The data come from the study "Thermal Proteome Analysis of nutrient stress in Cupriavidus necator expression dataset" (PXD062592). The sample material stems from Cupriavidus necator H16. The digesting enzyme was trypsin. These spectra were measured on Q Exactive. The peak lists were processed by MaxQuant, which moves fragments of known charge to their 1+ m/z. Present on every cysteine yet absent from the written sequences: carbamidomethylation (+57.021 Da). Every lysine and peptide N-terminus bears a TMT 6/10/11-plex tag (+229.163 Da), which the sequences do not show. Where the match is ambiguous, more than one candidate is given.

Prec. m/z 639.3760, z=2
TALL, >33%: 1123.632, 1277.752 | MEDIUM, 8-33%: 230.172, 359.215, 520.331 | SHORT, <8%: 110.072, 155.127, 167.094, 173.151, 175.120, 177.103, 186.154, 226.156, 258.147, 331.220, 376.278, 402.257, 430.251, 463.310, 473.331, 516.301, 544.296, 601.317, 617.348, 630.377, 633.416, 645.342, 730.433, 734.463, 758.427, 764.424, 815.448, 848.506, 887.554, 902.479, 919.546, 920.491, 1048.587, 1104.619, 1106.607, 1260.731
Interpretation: EANTLGSK
Conf.: 99%
PTMs: only the fixed ones
Calculated monoisotopic mass: 1276.7393 Da
Matched intensity: 73%
Cleavages seen: 7 of 7
Observed mass: 1276.737 Da
Ions assigned:
1277.75 → p
230.17 → whole tag
520.33 → y3
359.22 → b1
376.28 → y1
645.34 → b4
331.22 → a1
430.25 → b2
544.30 → b3
633.42 → y4
758.43 → b5
919.55 → y7
734.46 → y5
848.51 → y6
815.45 → b6
463.31 → y2
617.35 → a4
630.38 → p-H2O^2
902.48 → b7
402.26 → a2
258.15 → int(LGS)
730.43 → a5
516.30 → a3